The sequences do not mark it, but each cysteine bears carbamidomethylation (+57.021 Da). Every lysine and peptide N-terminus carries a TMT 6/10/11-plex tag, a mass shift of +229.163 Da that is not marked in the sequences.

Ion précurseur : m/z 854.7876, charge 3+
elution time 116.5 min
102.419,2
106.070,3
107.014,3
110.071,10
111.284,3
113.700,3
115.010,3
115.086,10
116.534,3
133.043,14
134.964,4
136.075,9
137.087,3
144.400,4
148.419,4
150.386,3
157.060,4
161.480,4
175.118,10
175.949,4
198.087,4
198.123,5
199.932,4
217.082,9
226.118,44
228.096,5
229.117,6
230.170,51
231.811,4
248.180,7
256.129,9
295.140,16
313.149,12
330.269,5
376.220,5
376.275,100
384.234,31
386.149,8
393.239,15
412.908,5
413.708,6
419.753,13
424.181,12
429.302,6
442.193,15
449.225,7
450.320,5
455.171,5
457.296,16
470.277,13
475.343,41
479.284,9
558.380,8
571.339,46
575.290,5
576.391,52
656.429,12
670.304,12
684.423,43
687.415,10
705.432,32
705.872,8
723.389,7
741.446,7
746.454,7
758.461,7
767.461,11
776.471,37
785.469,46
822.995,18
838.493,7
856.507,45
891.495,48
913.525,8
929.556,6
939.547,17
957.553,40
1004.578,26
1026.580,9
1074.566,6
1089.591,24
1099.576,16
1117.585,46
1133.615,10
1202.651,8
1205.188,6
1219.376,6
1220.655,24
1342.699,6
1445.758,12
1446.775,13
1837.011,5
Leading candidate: GGINLTATCPQSELDAETVK, high, 99%
PTMs: only the fixed ones
Calculated mass: 2561.3413 Da
Precursor mass error: -0.1 ppm
Explained intensity: 73%
Bonds covered: 16 of 19
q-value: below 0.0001
Source protein: Developmentally regulated GTP binding protein 1 (DRG1, A0ABI8AM41)
Residues: 187-206
Explained peaks: 133.043 = imm. C(cam), 198.123 = int PQ-CO, 217.082 = int SE, 226.118 = int PQ, 229.117 = int LD, 230.170 = whole tag, 295.140 = int PQS-H2O, 313.149 = int PQS, 376.275 = y1, 386.149 = int CPQ, 429.302 = a3, 442.193 = int PQSE, 457.296 = b3, 475.343 = y2, 558.380 = y3-H2O, 571.339 = b4, 576.391 = y3, 656.429 = a5, 670.304 = int PQSELD, 684.423 = b5, 705.432 = y4, 723.389 = y11^2, 758.461 = y5-H2O, 767.461 = b6-H2O, 776.471 = y5, 785.469 = b6, 838.493 = b7-H2O, 856.507 = b7, 891.495 = y6, 929.556 = a8, 939.547 = b8-H2O, 957.553 = b8, 1004.578 = y7, 1089.591 = a9, 1099.576 = b9-H2O, 1117.585 = b9, 1133.615 = y8, 1202.651 = y9-H2O, 1220.655 = y9, 1342.699 = b11, 1445.758 = y11

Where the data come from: Species of origin: Felis catus. Recorded for this sample: material: kidney cortex. Protease: trypsin. The experiment used Orbitrap Fusion Lumos as its mass spectrometer.